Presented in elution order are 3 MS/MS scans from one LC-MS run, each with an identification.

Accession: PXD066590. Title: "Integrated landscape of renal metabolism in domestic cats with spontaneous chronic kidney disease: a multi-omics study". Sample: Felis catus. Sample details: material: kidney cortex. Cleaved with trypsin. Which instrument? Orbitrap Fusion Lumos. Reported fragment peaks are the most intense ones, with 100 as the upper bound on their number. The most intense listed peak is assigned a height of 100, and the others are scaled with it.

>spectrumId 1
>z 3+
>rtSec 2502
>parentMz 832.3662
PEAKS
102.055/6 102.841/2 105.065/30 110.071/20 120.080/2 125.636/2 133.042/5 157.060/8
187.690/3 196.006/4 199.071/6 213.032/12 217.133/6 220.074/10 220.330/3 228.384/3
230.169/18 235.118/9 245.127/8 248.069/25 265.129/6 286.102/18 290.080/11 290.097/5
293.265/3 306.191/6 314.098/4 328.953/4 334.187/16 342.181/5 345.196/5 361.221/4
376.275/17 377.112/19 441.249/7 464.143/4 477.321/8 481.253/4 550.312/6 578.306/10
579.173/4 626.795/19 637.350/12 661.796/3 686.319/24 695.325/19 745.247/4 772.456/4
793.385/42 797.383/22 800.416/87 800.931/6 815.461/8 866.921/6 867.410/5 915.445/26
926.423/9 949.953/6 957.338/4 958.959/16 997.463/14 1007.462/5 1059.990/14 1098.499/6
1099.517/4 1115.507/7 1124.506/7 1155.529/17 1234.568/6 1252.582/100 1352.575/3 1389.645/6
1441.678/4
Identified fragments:
* 1252.582 = y9
* 793.385 = y12^2+
* 915.445 = y14^2+
* 248.069 = b2
* 686.319 = y10-H2O^2+
* 797.383 = y4
* 110.071 = Imm-H
* 695.325 = y10^2+
* 626.795 = y9^2+
* 377.112 = b3
* 230.169 = tag ion
* 376.275 = y1
* 1155.529 = y8
* 958.959 = y15^2+
* 334.187 = int. PVH
* 997.463 = y6
* 1059.990 = y17^2+
* 637.350 = y3
* 290.080 = int. C[Carbamidomethyl]E
* 578.306 = int. PFPVH
* 220.074 = a2
* 235.118 = int. HP
* 926.423 = y5
* 477.321 = y2
* 245.127 = int. PF
* 1115.507 = y18-H2O^2+
* 1124.506 = y18^2+
* 441.249 = int. PFPV
* 102.055 = Imm-E
* 1234.568 = y9-H2O
* 1098.499 = y7
* 949.953 = y15-H2O^2+
* 217.133 = int. PF-CO
* 1389.645 = y10
* 866.921 = y13^2+
* 133.042 = Imm-C(cam)
* 290.097 = int. SDS
* 1007.462 = y16-H2O^2+
* 342.181 = int. PFP
* 481.253 = int. FPVH
* 464.143 = b4
* 745.247 = b7-H2O
* 579.173 = b5
* 120.080 = Imm-F
Candidate sequences:
1) SC[Carbamidomethyl]ESDSPFPVHPGTAEC[Carbamidomethyl]C[Carbamidomethyl]TK[TMT6plex] [confident]
Modifications: carbamidomethylation on C2, carbamidomethylation on C17, carbamidomethylation on C18 and a TMT 6/10/11-plex tag on K20

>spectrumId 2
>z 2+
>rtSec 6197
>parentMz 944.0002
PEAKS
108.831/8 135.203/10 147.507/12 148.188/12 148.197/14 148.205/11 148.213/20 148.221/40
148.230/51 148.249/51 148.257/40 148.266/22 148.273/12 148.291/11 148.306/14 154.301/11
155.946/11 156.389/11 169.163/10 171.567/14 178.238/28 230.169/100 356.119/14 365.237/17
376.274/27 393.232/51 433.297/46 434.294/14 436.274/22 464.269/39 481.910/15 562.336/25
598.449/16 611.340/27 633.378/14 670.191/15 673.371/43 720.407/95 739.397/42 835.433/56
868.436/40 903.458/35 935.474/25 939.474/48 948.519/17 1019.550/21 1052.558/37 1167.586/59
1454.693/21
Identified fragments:
* 230.169 = tag ion
* 720.407 = y5
* 1167.586 = b8
* 835.433 = y6
* 393.232 = b1
* 939.474 = b6
* 739.397 = b4
* 868.436 = b5
* 464.269 = b2
* 1052.558 = b7
* 611.340 = b3
* 376.274 = y1
* 562.336 = y3
* 935.474 = prec-NH3^2+
* 436.274 = a2
* 1019.550 = y8
* 948.519 = y7
* 365.237 = a1
* 633.378 = y4
Candidate sequences:
1) [TMT6plex]-YAFQEALN[Deamidated]SAGEK[TMT6plex] [fairly confident]
2) [TMT6plex]-YAFQEALN[Deamidated]SAEGK[TMT6plex] [doubtful]
The peaks leave doubt about the order of one residue pair.
Modifications: a TMT 6/10/11-plex tag on the N-terminus, deamidation on N8 and a TMT 6/10/11-plex tag on K13

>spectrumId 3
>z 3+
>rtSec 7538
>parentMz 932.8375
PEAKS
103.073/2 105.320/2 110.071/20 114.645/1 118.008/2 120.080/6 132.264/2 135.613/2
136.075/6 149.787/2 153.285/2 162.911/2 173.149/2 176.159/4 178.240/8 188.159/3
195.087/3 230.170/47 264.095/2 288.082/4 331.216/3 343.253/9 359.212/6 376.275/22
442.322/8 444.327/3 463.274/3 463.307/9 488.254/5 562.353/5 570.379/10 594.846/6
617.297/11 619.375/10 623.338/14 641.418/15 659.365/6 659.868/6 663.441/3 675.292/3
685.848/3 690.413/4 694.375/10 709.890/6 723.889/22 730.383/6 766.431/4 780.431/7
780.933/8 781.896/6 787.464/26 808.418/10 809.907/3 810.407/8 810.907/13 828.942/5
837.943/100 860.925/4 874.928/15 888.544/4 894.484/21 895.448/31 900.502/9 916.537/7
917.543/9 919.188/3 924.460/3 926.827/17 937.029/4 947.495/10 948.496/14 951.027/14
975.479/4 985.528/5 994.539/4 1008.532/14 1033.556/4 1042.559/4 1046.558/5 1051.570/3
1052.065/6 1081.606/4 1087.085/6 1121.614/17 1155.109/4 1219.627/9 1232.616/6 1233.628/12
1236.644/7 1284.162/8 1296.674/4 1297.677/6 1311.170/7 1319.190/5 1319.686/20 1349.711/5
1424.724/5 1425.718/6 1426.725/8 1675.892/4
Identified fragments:
* 837.943 = b10^2+
* 230.170 = tag ion
* 895.448 = y6
* 376.275 = y1
* 723.889 = b8^2+
* 894.484 = b11^2+
* 1121.614 = y8
* 926.827 = prec-NH3^3+
* 951.027 = b12^2+
* 623.338 = y3
* 1008.532 = y7
* 617.297 = b3
* 694.375 = y4
* 808.418 = y5
* 463.307 = y2
* 1219.627 = y9-NH3
* 780.933 = b9^2+ isotope
* 780.431 = b9^2+
* 1236.644 = y9
* 1052.065 = b14^2+ isotope
* 659.868 = b7^2+ isotope
* 1087.085 = b15^2+
* 659.365 = b7^2+
* 359.212 = b1
* 594.846 = b6^2+
* 730.383 = b4
* 488.254 = b2
* 828.942 = b10-H2O^2+
* 1042.559 = b14-H2O^2+
* 1033.556 = y14^2+
* 994.539 = b13^2+
* 1051.570 = b14^2+
* 331.216 = a1
Candidate sequences:
1) [TMT6plex]-EEEITK[TMT6plex]EEIDIISNAC[Carbamidomethyl]SK[TMT6plex] isolated at M+1 [confident]
Modifications: a TMT 6/10/11-plex tag on the N-terminus, a TMT 6/10/11-plex tag on K6, carbamidomethylation on C16 and a TMT 6/10/11-plex tag on K18